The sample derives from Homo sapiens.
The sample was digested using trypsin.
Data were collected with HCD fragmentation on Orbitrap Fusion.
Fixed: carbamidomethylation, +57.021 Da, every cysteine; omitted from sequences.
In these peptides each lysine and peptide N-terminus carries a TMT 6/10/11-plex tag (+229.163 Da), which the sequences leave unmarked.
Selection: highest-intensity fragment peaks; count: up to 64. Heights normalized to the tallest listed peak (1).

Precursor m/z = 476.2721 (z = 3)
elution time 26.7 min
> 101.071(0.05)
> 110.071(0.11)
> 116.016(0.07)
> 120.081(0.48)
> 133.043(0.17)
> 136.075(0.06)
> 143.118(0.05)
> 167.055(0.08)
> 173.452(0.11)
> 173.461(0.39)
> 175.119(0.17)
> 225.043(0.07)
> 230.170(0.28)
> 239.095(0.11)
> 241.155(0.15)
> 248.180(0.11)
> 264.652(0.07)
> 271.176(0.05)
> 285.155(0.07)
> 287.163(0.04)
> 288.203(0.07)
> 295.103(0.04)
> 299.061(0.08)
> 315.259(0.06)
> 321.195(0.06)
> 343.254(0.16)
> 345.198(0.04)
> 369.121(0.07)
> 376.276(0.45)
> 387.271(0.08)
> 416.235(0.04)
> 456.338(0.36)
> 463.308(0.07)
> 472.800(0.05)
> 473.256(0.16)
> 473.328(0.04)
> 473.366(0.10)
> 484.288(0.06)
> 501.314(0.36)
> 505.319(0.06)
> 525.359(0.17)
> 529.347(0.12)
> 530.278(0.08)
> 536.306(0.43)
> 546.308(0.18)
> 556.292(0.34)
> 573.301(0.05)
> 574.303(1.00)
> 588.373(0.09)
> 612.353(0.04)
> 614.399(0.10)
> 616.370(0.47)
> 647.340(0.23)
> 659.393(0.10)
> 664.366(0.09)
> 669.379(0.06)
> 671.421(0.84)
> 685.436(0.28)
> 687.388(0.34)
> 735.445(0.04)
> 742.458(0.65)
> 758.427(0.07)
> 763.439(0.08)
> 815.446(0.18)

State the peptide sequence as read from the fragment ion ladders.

Since the precursor at m/z 476.2721 has charge 3+, its neutral mass is 1425.794 Da.

From the C-terminus, the y series, with water plus one proton (19.018) as its origin:
y1 376.276: +357.258 = K(+229.16)
y2 536.306: +160.030 = C(+57.02)
y3 664.366: +128.060 = Q
Final y -> MH+: 762.44 = a gap, not read here

b ions in order from the N-terminus, measured from a proton (1.007):
b1 343.254: +342.247 = L/I with the terminal +229.16
b2 456.338: +113.084 = L/I
b3 616.370: +160.032 = C(+57.02)
b4 763.439: +147.069 = F
What remains between the final b ion and the whole peptide (MH+, less water)? 645.35 = a gap, not read here

The spectrum matches LICFQCK, whose calculated mass is 1425.788 Da. The ladders do not distinguish L from I.

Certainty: 99%
Annotated peaks: immonium Q = 101.07, immonium F = 120.08, immonium C(cam) = 133.04, tag ion = 230.17, a_1 = 315.26, b_1 = 343.25, y_1 = 376.28, b_2 = 456.34, y_2 = 536.31, a_3 = 588.37, b_3 = 616.37, y_3-NH3 = 647.34, y_3 = 664.37, a_4 = 735.45, b_4 = 763.44